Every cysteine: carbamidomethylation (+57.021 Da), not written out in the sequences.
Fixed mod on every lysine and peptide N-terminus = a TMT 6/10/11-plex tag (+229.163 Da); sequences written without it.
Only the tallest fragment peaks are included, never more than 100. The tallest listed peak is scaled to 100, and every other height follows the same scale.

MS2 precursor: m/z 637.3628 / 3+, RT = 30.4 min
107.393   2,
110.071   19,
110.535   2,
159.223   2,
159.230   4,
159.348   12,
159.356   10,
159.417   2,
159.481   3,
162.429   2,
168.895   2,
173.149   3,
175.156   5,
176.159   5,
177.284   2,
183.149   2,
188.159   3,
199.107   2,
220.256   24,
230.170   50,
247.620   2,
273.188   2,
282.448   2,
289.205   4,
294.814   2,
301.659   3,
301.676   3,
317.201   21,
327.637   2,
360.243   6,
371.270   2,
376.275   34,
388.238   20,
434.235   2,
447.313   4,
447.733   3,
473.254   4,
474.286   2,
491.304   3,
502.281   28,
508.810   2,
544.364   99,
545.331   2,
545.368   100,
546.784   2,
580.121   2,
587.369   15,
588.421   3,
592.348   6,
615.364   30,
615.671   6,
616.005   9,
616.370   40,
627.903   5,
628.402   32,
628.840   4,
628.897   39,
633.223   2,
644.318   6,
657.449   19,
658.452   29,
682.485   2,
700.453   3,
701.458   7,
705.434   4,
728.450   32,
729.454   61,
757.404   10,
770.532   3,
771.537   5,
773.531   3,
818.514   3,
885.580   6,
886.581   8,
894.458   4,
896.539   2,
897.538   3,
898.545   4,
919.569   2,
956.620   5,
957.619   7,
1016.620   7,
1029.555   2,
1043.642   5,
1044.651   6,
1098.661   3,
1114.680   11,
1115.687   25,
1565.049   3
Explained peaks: y1+ +K (376.28); y2+ +D (491.30); y3+ +T (592.35); y4+ +L (705.43); y5+ +I (818.51); y6+ +T (919.57); y7+ +P (1016.62); y7++ (508.81); b3+ +AGD (473.25); b5+ +GN (644.32); b6+ +L (757.40); b7+ +H (894.46); b7++ (447.73); b9++ +PT (546.78); immonium H (110.07); whole tag (230.17)
Assignment: AGDGNLHPTILTDK
Assignment confidence: high, 90%
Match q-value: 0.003; From protein: FAD-binding protein (DQK91_10490, A0A6P1ZFW2); Neutral mass: 1909.067 Da

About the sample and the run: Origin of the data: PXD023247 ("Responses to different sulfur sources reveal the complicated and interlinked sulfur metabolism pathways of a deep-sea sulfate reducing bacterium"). The sample analysed here came from Oceanidesulfovibrio marinus. Conditions of this sample: run type: fraction series; strain: CS1; material: cells. Digestion enzyme: trypsin. Instrument: Q Exactive Plus (fragmentation by HCD).